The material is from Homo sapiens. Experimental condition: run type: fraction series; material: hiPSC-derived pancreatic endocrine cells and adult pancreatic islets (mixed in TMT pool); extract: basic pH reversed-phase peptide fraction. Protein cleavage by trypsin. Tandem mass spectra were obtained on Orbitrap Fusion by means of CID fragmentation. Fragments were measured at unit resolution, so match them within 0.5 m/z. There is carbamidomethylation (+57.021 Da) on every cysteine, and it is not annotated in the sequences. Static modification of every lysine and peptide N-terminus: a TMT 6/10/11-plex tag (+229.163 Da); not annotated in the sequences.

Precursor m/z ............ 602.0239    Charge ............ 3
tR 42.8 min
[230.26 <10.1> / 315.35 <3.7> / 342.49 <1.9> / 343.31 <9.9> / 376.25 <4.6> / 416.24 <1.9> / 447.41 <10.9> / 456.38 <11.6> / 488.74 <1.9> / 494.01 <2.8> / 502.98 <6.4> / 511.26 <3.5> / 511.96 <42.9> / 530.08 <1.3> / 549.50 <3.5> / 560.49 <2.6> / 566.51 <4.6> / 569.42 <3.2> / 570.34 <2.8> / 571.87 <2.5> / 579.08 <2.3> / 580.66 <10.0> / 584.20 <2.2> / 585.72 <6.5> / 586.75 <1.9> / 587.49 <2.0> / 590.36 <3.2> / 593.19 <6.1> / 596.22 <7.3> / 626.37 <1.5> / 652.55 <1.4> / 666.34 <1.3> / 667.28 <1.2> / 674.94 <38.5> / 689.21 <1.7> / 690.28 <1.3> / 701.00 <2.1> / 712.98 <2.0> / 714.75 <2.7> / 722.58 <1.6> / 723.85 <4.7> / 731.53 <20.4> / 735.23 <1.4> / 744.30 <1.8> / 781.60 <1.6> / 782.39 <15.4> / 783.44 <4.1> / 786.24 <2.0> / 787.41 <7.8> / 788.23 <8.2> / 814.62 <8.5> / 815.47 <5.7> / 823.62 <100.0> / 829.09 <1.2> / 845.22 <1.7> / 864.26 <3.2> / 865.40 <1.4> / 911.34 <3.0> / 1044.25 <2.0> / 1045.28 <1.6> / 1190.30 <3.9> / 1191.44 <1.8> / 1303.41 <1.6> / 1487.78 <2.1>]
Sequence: ILPNDECKK
Confidence in the match: confident
Chemical formula: C71[13C]12H141N16[15N]3O22S | Theoretical neutral mass: 1803.0533 Da | Precursor mass error: -1.9 ppm | Explained intensity: 42% | Cleavages seen: 6 of 8 | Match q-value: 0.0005 | Source protein: Kallikrein-1 (KLK1, P06870) | Location: 179-187 | Measured neutral mass: 1803.050 Da | Stretches of unproven order: P3-N4, C7-K8
Matched peaks:
315.35 a1
343.31 b1
376.25 y1
447.41 y3²⁺ or b6-H2O²⁺
456.38 b2 or b6²⁺
502.98 y4-H2O²⁺
511.96 y4²⁺
560.49 y5-H2O²⁺
569.42 y5²⁺
596.22 precursor-H2O³⁺
674.94 y7²⁺
731.53 y8²⁺
782.39 b5
783.44 b5 isotope
911.34 b6